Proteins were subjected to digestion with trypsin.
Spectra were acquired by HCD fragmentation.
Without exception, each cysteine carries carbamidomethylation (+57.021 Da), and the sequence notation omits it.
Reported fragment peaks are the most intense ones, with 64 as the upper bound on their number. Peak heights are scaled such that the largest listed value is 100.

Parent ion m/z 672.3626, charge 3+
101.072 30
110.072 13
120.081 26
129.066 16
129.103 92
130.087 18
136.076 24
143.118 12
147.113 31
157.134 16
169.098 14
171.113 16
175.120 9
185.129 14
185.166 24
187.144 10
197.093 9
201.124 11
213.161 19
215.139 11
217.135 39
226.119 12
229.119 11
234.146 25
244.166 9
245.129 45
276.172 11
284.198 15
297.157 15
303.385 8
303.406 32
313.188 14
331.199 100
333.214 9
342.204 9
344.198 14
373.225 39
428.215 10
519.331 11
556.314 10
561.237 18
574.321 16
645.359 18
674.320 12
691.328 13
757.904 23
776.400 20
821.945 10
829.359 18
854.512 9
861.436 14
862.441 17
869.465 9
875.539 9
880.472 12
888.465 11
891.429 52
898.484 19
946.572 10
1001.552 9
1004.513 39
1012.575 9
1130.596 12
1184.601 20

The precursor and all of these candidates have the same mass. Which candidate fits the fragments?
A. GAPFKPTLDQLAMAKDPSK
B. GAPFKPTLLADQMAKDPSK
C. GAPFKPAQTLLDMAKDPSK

(C)

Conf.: 0.99
Peaks accounted for:
mz,ion
101.072,a2+
120.081,imm(F)
129.066,b2+
129.103,y1-H2O+
130.087,y1-NH3+
147.113,y1+
226.119,b3+
234.146,y2+
297.157,internal PAQ
313.188,y3-H2O+
331.199,y3+
342.204,internal LLD
373.225,internal PFK
428.215,y4-H2O+
556.314,y5-H2O+
574.321,y5+
645.359,y6+
757.904,y14++
776.400,y7+
821.945,y15++
880.472,b9-H2O+
891.429,y8+
898.484,b9+
1004.513,y9+